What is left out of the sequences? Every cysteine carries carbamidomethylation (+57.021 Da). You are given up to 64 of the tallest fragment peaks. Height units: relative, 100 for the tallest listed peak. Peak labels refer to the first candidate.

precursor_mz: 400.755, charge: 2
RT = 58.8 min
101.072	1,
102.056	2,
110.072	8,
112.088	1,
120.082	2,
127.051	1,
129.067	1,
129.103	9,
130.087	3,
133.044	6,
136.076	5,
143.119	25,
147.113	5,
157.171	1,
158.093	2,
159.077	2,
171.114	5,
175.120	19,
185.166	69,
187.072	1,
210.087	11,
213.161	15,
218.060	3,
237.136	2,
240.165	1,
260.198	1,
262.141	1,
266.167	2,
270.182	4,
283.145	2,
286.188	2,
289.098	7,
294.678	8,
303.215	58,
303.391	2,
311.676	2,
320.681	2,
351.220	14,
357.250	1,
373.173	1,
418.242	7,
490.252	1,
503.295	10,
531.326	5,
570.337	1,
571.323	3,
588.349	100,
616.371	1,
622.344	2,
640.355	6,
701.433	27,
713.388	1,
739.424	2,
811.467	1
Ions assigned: 175.12 -> y1 | 303.22 -> y2 | 418.24 -> y3 | 531.33 -> y4 | 266.17 -> y4 2+ | 588.35 -> y5 | 294.68 -> y5 2+ | 701.43 -> y6 | 351.22 -> y6 2+ | 213.16 -> b2 | 270.18 -> b3 | 158.09 -> y1-NH3 | 286.19 -> y2-NH3 | 570.34 -> y5-H2O | 571.32 -> y5-NH3 | 185.17 -> a2 | 143.12 -> internal-LG-CO | 171.11 -> internal-LG | 112.09 -> Imm-R-NH3
Top hit: VLGLDKR
Confidence: 0.99
Formula: C35H65N11O10 | Matched intensity: 77% | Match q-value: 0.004 | From protein: NADH dehydrogenase [ubiquinone] 1 beta subcomplex subunit 1 (ND-MNLL, Q9W3N7) | Protein's organism: Drosophila melanogaster | Observed mass: 799.495 Da

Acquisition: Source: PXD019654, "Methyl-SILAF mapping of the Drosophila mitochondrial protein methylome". Organism of origin: Drosophila melanogaster. Protease for the digest: trypsin. Fragment ions were generated by HCD.